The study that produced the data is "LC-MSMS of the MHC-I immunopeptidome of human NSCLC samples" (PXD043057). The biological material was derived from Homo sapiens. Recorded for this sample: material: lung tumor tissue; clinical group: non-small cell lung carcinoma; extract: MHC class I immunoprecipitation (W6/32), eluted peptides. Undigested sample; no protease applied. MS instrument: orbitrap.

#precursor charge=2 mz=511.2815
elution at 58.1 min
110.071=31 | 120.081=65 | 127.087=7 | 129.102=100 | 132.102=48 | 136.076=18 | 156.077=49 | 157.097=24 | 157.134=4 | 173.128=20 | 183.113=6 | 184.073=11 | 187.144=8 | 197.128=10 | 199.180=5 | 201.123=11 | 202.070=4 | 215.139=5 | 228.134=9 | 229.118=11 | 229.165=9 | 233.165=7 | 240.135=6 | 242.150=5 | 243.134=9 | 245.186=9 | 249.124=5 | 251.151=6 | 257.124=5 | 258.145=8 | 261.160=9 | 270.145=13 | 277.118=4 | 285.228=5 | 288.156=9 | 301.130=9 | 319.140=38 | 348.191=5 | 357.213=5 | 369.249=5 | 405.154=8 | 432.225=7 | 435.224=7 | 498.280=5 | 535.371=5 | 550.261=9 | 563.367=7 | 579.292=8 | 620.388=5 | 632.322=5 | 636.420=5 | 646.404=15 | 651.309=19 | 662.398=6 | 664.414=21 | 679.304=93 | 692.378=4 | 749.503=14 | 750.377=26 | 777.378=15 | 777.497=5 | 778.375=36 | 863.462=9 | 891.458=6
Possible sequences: {"KEEGVSFLI": "45%", "KEVFDSAIL": "15%"}
The fragments do not clearly separate these candidates.
Observed mass: 1020.548 Da
Assigned peaks under the best match: 120.08 is F immonium; 132.10 is y(1); 240.14 is b(2)-H2O; 245.19 is y(2); 258.15 is b(2); 777.38 is b(7)